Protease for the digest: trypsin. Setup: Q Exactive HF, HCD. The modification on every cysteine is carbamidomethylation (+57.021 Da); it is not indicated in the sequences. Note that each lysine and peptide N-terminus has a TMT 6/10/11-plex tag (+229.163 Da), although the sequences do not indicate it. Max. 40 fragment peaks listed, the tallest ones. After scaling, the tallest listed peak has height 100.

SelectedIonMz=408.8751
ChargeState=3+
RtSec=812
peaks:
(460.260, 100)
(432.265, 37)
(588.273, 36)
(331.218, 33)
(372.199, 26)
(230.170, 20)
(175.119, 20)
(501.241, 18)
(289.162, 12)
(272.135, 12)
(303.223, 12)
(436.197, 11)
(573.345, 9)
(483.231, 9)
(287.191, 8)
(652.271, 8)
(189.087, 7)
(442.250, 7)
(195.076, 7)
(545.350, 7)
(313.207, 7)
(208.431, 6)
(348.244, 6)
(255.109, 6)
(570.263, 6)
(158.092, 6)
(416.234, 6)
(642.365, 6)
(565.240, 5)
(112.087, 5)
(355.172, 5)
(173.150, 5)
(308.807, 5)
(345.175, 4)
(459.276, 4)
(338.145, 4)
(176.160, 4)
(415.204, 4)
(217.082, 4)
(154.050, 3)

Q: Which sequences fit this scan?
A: TEISEM[+15.9949]NR
How sure: 0.99

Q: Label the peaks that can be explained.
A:
- immonium R-NH3, 112.087
- y1-NH3, 158.092
- y1, 175.119
- int. SE-CO, 189.087
- int. SE, 217.082
- intact tag, 230.170
- y2-NH3, 272.135
- y2, 289.162
- a1, 303.223
- b1, 331.218
- y3-CH4SO, 372.199
- a2, 432.265
- y3, 436.197
- b2-H2O, 442.250
- b2, 460.260
- y4-CH4SO, 501.241
- a3, 545.350
- y4, 565.240
- b3, 573.345
- y5-CH4SO, 588.273
- b4-H2O, 642.365
- y5, 652.271

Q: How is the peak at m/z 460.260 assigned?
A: The m/z 460.260 peak is b2, meaning the first 2 residues (TE), charge 1+.

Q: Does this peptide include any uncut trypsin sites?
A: Zero.

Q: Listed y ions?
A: y1, y2, y3, y4 and y5.

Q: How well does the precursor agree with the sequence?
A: The computed m/z is 408.8746; the error is therefore +1.3 ppm.